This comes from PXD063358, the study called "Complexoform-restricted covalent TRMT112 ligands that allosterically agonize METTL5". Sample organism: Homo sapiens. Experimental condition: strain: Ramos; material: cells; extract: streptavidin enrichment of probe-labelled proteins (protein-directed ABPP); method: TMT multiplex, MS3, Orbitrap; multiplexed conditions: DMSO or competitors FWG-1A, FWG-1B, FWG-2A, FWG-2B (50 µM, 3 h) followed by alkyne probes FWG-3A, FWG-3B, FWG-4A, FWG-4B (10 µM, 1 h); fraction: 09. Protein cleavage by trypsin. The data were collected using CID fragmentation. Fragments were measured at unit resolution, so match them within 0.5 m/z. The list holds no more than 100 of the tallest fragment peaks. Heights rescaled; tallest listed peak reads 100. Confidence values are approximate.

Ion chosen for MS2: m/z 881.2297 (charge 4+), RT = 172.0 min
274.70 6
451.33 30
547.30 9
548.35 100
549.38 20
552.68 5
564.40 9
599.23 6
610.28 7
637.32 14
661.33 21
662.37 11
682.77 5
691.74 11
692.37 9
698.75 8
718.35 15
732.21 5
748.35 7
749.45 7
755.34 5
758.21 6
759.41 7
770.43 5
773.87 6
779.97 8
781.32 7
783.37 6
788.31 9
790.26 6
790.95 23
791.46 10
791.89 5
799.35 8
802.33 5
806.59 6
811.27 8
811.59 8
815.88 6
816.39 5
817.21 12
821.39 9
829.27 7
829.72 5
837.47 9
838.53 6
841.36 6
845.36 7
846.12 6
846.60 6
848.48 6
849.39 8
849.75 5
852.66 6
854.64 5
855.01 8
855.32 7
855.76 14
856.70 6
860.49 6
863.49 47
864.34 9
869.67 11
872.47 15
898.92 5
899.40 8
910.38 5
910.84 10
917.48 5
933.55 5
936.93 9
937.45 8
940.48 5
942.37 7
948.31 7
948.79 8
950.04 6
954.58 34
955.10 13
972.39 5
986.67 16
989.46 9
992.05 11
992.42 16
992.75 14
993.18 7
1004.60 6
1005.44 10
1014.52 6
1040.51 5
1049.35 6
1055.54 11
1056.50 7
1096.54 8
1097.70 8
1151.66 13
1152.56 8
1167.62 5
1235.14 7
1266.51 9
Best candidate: [TMTpro]-VLTYSDLANTAQQSETFQFLADILPK[TMTpro]
Certainty: probable, 90%
Mods: a TMTpro tag on the N-terminus and a TMTpro tag on K26 | Formula: C148[13C]14H255N33[15N]4O49 | Intensity explained: 33% | Bonds covered: 9 of 25 | Protein match: Chromatin accessibility complex protein 1 (CHRAC1, Q9NRG0) | Position in protein: 71-96 | Protein's organism: Homo sapiens | Measured neutral mass: 3520.890 Da
Explained peaks: y1 451.33, y2 548.35, y3 661.33, y12(2+) 863.49, b4 781.32, b7 1096.54, b8 1167.62, b13(2+) 855.76, b14(2+) 899.40, b18(2+) 1151.66, y5-17 872.47, b15-18(2+) 954.58, y2 13C 549.38, y3 13C 662.37